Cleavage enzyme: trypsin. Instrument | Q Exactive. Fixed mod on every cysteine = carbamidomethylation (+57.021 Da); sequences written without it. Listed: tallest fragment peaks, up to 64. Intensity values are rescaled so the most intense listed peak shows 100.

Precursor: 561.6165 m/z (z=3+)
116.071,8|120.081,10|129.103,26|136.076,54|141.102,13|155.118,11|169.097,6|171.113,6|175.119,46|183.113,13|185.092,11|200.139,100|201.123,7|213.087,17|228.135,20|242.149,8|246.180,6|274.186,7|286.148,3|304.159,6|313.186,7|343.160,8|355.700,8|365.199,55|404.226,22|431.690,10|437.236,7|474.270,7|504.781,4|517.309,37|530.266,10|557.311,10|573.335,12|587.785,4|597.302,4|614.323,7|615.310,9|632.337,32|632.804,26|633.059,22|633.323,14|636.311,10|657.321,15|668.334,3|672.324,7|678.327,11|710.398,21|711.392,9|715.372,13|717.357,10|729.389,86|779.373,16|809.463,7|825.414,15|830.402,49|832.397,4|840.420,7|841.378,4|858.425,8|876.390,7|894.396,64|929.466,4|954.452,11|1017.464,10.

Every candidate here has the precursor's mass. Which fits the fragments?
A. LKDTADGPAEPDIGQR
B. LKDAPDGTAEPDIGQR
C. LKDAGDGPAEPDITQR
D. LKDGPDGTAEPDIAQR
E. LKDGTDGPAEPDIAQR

Answer: C
The b and y ion matches total 1 for A, 1 for B, 11 for C, 1 for D and 1 for E.

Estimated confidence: 99%
Ions assigned:
  729.389 y(6)
  365.199 y(6)++
  175.119 y(1)
  517.309 y(4)
  632.337 y(5)
  404.226 y(3)
  657.321 b(7)
  825.414 b(9)
  954.452 b(10)
  615.310 y(5)-NH3
  858.425 y(7)
  614.323 y(5)-H2O
  840.420 y(7)-H2O
  929.466 y(8)
  286.148 y(2)-NH3